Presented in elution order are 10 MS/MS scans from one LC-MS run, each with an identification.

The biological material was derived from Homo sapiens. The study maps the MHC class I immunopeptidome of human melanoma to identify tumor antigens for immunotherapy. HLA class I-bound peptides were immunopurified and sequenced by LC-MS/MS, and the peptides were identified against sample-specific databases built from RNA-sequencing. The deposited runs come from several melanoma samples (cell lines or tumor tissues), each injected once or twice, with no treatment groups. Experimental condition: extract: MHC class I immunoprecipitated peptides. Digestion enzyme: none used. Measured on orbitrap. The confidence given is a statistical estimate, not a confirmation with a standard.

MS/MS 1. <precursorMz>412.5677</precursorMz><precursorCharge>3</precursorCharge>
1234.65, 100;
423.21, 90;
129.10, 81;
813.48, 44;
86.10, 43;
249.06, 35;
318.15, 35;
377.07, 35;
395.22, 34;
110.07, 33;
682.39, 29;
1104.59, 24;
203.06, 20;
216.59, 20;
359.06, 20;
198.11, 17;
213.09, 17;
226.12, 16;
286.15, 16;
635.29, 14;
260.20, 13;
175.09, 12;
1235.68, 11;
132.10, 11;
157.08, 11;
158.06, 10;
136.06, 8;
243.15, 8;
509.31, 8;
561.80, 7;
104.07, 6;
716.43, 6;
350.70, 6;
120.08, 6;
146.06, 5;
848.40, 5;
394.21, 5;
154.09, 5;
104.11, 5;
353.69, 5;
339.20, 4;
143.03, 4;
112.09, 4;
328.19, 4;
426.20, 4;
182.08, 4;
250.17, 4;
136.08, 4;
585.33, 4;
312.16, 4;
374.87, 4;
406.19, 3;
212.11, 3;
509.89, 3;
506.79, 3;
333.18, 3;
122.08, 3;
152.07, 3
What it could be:
  REHPDVNKKI [99%]
Precursor mass error: +2.5 ppm
Neutral mass: 1234.681 Da
Residues whose order the peaks leave open: R1-E2, V6-N7
Ion assignments:
m/z 86.10: immonium L/I
m/z 110.07: immonium H
m/z 112.09: immonium R-NH3
m/z 132.10: y1
m/z 212.11: b3++
m/z 260.20: y2
m/z 286.15: b2
m/z 312.16: int. PDV
m/z 318.15: b5++
m/z 395.22: a3
m/z 406.19: b3-NH3
m/z 423.21: b3
m/z 426.20: int. PDVN
m/z 635.29: b5
m/z 682.39: int. PDVNKK
m/z 716.43: y6
m/z 813.48: y7
m/z 848.40: b7
m/z 1104.59: b9
m/z 1235.68: prec

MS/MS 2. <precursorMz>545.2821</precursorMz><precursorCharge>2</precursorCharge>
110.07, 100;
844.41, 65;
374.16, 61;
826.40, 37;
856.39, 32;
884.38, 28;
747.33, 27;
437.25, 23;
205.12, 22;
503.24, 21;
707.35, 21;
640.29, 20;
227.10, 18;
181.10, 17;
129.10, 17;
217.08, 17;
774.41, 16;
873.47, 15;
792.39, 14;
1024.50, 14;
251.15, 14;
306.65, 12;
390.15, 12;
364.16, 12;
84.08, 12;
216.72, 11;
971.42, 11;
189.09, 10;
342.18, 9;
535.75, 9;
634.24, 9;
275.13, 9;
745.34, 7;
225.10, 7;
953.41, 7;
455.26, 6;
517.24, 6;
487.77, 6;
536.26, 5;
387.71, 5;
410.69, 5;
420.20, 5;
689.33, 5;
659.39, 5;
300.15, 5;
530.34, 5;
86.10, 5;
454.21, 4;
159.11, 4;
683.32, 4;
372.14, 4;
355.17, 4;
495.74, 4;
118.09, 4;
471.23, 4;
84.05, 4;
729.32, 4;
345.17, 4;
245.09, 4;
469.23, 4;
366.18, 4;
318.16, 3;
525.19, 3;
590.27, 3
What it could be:
  SEVDEKRQV [99%]
Precursor mass error: +3.2 ppm
Neutral mass: 1088.550 Da
Residues whose order the peaks leave open: S1-E2, K6-R7
Ion assignments:
m/z 84.05: immonium E-H2O
m/z 84.08: immonium K-NH3
m/z 118.09: y1
m/z 189.09: a2
m/z 217.08: b2
m/z 387.71: y6++
m/z 437.25: y7++
m/z 530.34: y4
m/z 659.39: y5
m/z 774.41: y6
m/z 826.40: b7-H2O
m/z 844.41: b7
m/z 873.47: y7
Apparently also in the isolation window: M[Oxidation]PHHDLHSV (2+, m/z 544.75): y2 205.12, b2 245.09, y3 342.18, b5 634.24, b7 884.38, b8 971.42

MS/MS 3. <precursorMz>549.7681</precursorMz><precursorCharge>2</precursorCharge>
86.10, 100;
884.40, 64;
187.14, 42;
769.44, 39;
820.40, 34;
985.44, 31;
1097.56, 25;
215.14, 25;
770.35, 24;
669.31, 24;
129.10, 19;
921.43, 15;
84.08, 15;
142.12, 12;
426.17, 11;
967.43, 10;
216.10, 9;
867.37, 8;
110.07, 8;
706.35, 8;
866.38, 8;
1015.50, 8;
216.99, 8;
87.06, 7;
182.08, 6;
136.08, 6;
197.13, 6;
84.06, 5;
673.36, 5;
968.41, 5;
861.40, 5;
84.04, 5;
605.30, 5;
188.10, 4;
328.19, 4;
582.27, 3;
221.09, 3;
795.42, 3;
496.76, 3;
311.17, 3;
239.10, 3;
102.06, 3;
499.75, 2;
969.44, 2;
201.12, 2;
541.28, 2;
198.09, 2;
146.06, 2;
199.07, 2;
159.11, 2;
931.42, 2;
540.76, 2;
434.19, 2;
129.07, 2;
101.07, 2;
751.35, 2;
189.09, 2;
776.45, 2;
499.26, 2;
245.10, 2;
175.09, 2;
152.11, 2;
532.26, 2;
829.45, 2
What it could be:
  ITNTSRPM[Oxidation]Y [99%]
Precursor mass error: +3.7 ppm
Neutral mass: 1097.522 Da
Residues whose order the peaks leave open: P7-M8
Ion assignments:
m/z 86.10: immonium L/I
m/z 87.06: immonium N
m/z 136.08: immonium Y
m/z 182.08: y1
m/z 187.14: a2
m/z 188.10: int. TN-CO
m/z 189.09: int. TS
m/z 197.13: b2-H2O
m/z 215.14: b2
m/z 216.10: int. TN
m/z 245.10: int. PM[Oxidation]
m/z 311.17: b3-H2O
m/z 426.17: y3
m/z 434.19: y7-NH3++
m/z 499.26: b5-H2O
m/z 540.76: prec-H2O++
m/z 582.27: y4
m/z 605.30: y5-CH4SO
m/z 669.31: y5
m/z 673.36: b6
m/z 706.35: y6-CH4SO
m/z 770.35: y6
m/z 820.40: y7-CH4SO
m/z 866.38: y7-H2O
m/z 867.37: y7-NH3
m/z 884.40: y7
m/z 967.43: y8-H2O
m/z 968.41: y8-NH3
m/z 985.44: y8

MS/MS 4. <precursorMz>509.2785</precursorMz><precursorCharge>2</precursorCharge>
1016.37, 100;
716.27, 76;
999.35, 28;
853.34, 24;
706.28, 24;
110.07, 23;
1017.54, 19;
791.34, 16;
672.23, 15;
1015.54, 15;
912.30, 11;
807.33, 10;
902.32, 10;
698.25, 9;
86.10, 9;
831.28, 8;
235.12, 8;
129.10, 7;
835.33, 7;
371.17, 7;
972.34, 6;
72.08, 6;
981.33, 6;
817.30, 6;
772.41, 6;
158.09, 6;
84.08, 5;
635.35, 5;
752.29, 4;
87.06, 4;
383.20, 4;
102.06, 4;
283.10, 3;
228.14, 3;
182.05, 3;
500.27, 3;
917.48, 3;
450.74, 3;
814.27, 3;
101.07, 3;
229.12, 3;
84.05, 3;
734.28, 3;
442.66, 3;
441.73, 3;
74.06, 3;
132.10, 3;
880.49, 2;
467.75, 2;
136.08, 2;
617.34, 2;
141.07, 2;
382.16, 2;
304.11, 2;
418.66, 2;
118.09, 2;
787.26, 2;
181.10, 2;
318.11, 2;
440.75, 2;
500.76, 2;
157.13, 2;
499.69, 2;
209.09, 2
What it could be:
  HPSTLVHQV [90%]
Precursor mass error: +2.1 ppm
Neutral mass: 1016.542 Da
Residues whose order the peaks leave open: S3-V6
Ion assignments:
m/z 72.08: immonium V
m/z 74.06: immonium T
m/z 84.05: immonium Q-NH3
m/z 86.10: immonium L/I
m/z 101.07: immonium Q
m/z 110.07: immonium H
m/z 118.09: y1
m/z 228.14: y2-H2O
m/z 229.12: y2-NH3
m/z 235.12: b2
m/z 383.20: y3
m/z 440.75: y8++
m/z 441.73: b8-H2O++
m/z 450.74: b8++
m/z 500.27: prec-H2O++
m/z 500.76: prec-NH3++
m/z 617.34: b6-H2O
m/z 635.35: b6
m/z 772.41: b7
m/z 880.49: y8

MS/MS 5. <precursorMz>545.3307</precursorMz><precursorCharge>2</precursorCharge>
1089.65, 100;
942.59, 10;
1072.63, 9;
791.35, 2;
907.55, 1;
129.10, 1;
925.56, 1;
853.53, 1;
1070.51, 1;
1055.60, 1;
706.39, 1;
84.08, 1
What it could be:
  KVRALREAF [90%]
Precursor mass error: +1.3 ppm
Neutral mass: 1088.647 Da
Residues whose order the peaks leave open: K1-R3, A4-E7, A8-F9
Ion assignments:
m/z 84.08: immonium K-NH3
m/z 706.39: y6
m/z 853.53: b7
m/z 907.55: b8-NH3
m/z 1089.65: prec

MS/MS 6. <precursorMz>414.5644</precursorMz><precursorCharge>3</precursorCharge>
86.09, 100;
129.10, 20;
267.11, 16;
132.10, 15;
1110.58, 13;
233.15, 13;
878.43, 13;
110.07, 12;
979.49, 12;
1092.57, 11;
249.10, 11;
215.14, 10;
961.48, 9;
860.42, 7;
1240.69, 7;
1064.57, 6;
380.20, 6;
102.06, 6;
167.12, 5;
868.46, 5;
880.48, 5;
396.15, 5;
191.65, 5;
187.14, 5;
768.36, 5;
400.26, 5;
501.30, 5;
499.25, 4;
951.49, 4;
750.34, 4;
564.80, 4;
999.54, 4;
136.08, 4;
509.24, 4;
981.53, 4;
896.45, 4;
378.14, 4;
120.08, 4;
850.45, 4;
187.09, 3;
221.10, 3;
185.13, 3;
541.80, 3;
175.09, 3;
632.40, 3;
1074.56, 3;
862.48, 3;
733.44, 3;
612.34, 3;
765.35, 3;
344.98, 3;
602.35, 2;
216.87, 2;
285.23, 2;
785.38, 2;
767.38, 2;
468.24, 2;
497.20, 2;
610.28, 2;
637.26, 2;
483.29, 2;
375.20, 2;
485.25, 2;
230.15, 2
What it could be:
  IEHETGTKITI [99%]
Precursor mass error: +4.1 ppm
Neutral mass: 1240.671 Da
Residues whose order the peaks leave open: G6-T7
Ion assignments:
m/z 86.09: immonium L/I
m/z 102.06: immonium E
m/z 110.07: immonium H
m/z 132.10: y1
m/z 215.14: a2
m/z 230.15: int. TK
m/z 233.15: y2
m/z 249.10: int. EH-H2O
m/z 267.11: int. EH
m/z 378.14: int. EHE-H2O
m/z 380.20: b3
m/z 396.15: int. EHE
m/z 400.26: int. GTKI
m/z 497.20: int. EHET
m/z 509.24: b4
m/z 564.80: y10++
m/z 610.28: b5
m/z 632.40: y6
m/z 733.44: y7
m/z 750.34: b7-H2O
m/z 768.36: b7
m/z 862.48: y8
m/z 868.46: a8
m/z 878.43: b8-H2O
m/z 896.45: b8
m/z 981.53: y9-H2O
m/z 999.54: y9
m/z 1092.57: b10-H2O
m/z 1110.58: b10

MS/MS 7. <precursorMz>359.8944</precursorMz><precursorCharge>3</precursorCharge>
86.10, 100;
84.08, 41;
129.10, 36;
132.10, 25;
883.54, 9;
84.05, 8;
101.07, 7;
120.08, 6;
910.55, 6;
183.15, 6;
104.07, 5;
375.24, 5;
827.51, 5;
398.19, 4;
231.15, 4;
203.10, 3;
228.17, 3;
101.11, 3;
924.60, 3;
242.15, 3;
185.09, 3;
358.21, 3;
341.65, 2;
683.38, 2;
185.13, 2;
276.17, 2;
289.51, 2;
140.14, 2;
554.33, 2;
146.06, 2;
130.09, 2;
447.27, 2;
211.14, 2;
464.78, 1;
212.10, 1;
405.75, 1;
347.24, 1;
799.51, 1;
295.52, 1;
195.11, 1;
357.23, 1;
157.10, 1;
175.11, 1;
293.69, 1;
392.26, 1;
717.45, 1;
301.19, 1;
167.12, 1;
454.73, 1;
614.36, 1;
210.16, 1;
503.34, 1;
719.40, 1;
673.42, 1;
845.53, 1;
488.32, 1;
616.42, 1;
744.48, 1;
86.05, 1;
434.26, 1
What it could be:
  KVFKLQTTL [99%]
Precursor mass error: +1.8 ppm
Neutral mass: 1076.661 Da
Residues whose order the peaks leave open: K1-V2
Ion assignments:
m/z 84.05: immonium Q-NH3
m/z 84.08: immonium K-NH3
m/z 86.10: immonium L/I
m/z 101.07: immonium Q
m/z 101.11: a1
m/z 120.08: immonium F
m/z 132.10: y1
m/z 175.11: int. TT-CO
m/z 185.09: int. TT-H2O
m/z 203.10: int. TT
m/z 210.16: b2-H2O
m/z 211.14: b2-NH3
m/z 228.17: b2
m/z 242.15: int. LQ
m/z 276.17: int. FK
m/z 347.24: a3
m/z 357.23: b3-H2O
m/z 358.21: b3-NH3
m/z 375.24: b3
m/z 464.78: b8-H2O++
m/z 488.32: int. VFKL
m/z 503.34: b4
m/z 616.42: b5
m/z 744.48: b6
m/z 827.51: b7-H2O
m/z 845.53: b7

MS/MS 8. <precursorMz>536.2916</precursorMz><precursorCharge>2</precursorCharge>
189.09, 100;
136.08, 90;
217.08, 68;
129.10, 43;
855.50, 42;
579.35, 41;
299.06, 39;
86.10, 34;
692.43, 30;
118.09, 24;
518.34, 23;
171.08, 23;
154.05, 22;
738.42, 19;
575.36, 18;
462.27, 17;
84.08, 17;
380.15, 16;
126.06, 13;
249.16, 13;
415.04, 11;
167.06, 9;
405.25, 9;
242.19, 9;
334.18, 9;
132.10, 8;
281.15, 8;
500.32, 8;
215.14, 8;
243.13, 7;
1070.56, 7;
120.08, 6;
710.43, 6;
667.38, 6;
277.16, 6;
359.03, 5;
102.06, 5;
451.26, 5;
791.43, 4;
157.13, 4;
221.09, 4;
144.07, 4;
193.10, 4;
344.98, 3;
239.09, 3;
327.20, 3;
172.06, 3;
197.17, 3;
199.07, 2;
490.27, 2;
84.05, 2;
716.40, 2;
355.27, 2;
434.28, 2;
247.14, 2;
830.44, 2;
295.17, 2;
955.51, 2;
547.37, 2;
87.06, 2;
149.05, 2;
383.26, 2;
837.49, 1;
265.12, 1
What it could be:
  SEYLKLGYV [99%]
Precursor mass error: +3.6 ppm
Neutral mass: 1070.569 Da
Residues whose order the peaks leave open: S1-E2, L6-G7
Ion assignments:
m/z 84.05: immonium E-H2O
m/z 84.08: immonium K-NH3
m/z 86.10: immonium L/I
m/z 102.06: immonium E
m/z 118.09: y1
m/z 136.08: immonium Y
m/z 189.09: a2
m/z 193.10: int. GY-CO
m/z 199.07: b2-H2O
m/z 217.08: b2
m/z 221.09: int. GY
m/z 242.19: int. LK
m/z 249.16: int. YL-CO
m/z 277.16: int. YL
m/z 281.15: y2
m/z 334.18: int. LGY
m/z 355.27: int. LKL
m/z 380.15: b3
m/z 405.25: int. YLK
m/z 451.26: y4
m/z 462.27: int. KLGY
m/z 518.34: int. YLKL
m/z 579.35: y5
m/z 692.43: y6
m/z 716.40: b6-H2O
m/z 791.43: b7
m/z 855.50: y7

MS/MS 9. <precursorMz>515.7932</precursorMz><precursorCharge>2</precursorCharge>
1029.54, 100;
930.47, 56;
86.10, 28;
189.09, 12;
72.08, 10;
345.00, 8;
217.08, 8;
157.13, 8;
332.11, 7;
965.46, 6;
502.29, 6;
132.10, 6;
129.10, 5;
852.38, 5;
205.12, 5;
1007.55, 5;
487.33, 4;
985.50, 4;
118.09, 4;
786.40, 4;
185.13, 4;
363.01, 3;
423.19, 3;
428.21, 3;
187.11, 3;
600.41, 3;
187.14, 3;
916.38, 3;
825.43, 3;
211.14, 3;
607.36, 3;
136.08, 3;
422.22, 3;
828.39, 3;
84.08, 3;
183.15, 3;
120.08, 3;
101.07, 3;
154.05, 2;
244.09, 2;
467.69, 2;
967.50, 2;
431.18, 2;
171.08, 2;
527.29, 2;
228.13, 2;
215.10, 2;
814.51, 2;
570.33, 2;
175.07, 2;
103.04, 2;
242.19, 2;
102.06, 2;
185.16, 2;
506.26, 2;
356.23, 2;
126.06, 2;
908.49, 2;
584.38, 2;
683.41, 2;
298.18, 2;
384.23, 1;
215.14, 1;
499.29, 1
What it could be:
  SEDVIKNLI [99%]
Precursor mass error: +1.2 ppm
Neutral mass: 1029.572 Da
Residues whose order the peaks leave open: S1-E2, K6-N7
Ion assignments:
m/z 72.08: immonium V
m/z 84.08: immonium K-NH3
m/z 86.10: immonium L/I
m/z 102.06: immonium E
m/z 132.10: y1
m/z 189.09: a2
m/z 217.08: b2
m/z 332.11: b3
m/z 356.23: int. IKN
m/z 431.18: b4
m/z 487.33: y4
m/z 600.41: y5
m/z 786.40: b7
m/z 814.51: y7

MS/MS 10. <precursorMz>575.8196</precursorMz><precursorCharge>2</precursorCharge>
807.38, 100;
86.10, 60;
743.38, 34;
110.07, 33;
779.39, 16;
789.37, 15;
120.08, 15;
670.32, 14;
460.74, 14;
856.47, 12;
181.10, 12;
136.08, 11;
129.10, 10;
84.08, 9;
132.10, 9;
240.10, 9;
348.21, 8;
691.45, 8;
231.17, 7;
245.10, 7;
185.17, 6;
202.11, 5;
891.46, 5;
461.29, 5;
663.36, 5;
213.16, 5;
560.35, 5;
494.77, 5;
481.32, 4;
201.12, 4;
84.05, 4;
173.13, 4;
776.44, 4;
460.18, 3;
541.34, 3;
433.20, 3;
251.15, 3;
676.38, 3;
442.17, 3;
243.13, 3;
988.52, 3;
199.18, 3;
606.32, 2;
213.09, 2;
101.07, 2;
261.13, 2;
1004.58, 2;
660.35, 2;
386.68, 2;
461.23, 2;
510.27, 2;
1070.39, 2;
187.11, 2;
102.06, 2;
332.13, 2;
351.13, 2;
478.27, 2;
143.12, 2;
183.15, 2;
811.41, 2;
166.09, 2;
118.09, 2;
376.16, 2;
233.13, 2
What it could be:
  M[Oxidation]PSQPLHIVL [99%]
Precursor mass error: +2.6 ppm
Neutral mass: 1149.625 Da
Residues whose order the peaks leave open: M1-P2, P5-L6
Ion assignments:
m/z 84.05: immonium Q-NH3
m/z 86.10: immonium L/I
m/z 101.07: immonium Q
m/z 110.07: immonium H
m/z 132.10: y1
m/z 181.10: b2-CH4SO
m/z 213.16: y2-H2O
m/z 231.17: y2
m/z 245.10: b2
m/z 251.15: int. LH
m/z 332.13: b3
m/z 348.21: int. PLH
m/z 442.17: b4-H2O
m/z 460.18: b4
m/z 460.74: b8++
m/z 461.29: int. PLHI
m/z 481.32: y4
m/z 510.27: b9++
m/z 560.35: int. PLHIV
m/z 670.32: b6
m/z 691.45: y6
m/z 779.39: a7
m/z 789.37: b7-H2O
m/z 807.38: b7
m/z 856.47: b8-CH4SO
Apparently also in the isolation window: YPDINFNRL (2+, m/z 576.30): y5 663.36, y6 776.44, y7 891.46, y8 988.52